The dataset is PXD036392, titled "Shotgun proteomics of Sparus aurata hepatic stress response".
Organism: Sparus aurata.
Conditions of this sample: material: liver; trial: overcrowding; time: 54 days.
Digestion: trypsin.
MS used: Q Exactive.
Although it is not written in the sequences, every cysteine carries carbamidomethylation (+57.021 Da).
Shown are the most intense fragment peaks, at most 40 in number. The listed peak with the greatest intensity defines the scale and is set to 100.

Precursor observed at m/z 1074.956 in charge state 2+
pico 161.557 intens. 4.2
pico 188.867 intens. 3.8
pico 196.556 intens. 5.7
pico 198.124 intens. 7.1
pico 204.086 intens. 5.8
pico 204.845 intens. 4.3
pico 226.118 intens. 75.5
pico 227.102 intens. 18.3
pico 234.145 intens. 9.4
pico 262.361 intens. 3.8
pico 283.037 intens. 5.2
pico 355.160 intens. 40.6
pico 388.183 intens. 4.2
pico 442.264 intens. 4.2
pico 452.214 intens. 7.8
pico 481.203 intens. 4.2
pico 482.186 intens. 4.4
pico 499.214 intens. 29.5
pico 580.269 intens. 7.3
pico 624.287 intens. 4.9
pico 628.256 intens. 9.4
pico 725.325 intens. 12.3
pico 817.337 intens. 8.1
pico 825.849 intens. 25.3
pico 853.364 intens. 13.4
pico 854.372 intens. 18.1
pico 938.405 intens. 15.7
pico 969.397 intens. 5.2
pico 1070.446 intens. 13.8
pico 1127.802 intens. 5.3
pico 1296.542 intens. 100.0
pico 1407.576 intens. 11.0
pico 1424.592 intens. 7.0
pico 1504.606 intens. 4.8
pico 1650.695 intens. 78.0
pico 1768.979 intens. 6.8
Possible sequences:
* SGEPQPEQPETDETSSSESK (very likely, 90%)
Modifications: none | Chemical formula: C85H133N23O42 | Explained intensity: 85% | Bond coverage: 9 of 19 | Measured neutral mass: 2147.897 Da
Ion assignments: y2 = 234.145, y6 = 624.287, y7 = 725.325, y8 = 854.372, y9 = 969.397, y10 = 1070.446, y12 = 1296.542, y15 = 1650.695, y15^2+ = 825.849, y17^2+ = 938.405, b5 = 499.214, b8 = 853.364, y15-17^2+ = 817.337, b5-18 = 481.203, b5-17 = 482.186, int PQ-28 = 198.124, int PQ = 226.118, int EP = 227.102, int EPQ = 355.160, int EPQP = 452.214, int PQPEQ = 580.269